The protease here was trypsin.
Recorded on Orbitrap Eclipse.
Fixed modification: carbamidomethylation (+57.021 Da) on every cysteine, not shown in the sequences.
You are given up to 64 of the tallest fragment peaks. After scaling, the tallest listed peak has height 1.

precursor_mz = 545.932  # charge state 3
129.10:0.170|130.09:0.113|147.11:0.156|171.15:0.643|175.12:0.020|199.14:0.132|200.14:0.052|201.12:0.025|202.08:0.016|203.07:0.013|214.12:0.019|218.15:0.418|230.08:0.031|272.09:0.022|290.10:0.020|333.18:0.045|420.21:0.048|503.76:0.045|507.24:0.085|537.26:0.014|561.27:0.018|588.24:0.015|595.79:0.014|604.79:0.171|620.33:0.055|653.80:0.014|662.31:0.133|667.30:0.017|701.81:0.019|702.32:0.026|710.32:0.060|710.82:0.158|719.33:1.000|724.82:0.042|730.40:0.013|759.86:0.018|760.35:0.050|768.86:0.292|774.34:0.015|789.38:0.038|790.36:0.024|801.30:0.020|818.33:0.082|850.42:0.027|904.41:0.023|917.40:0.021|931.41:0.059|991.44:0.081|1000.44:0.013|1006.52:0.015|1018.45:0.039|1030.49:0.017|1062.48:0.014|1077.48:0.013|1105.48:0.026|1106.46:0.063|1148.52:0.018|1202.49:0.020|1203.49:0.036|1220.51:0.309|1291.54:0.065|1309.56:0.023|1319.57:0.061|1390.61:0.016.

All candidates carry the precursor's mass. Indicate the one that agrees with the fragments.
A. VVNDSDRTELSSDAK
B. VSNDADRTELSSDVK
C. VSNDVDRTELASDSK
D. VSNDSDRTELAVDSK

Option A: VVNDSDRTELSSDAK. Matched b and y ions per candidate: 15 for A, 3 for B, 9 for C and 4 for D.

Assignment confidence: secure, 99%
Identified fragments: y1-H2O at 129.10 | y1-NH3 at 130.09 | y1 at 147.11 | a2 at 171.15 | b2 at 199.14 | y2-H2O at 200.14 | y2-NH3 at 201.12 | ND-CO internal at 202.08 | DS internal at 203.07 | VN internal at 214.12 | y2 at 218.15 | ND internal at 230.08 | SSD-H2O internal at 272.09 | SSD internal at 290.10 | y3 at 333.18 | y4 at 420.21 | y9^2+ at 503.76 | y5 at 507.24 | y10^2+ at 561.27 | y11-H2O^2+ at 595.79 | y11^2+ at 604.79 | y6 at 620.33 | y12-NH3^2+ at 653.80 | y12^2+ at 662.31 | y13-H2O^2+ at 710.32 | y13-NH3^2+ at 710.82 | y13^2+ at 719.33 | y14-H2O^2+ at 759.86 | y14-NH3^2+ at 760.35 | y14^2+ at 768.86 | y8 at 850.42 | y9 at 1006.52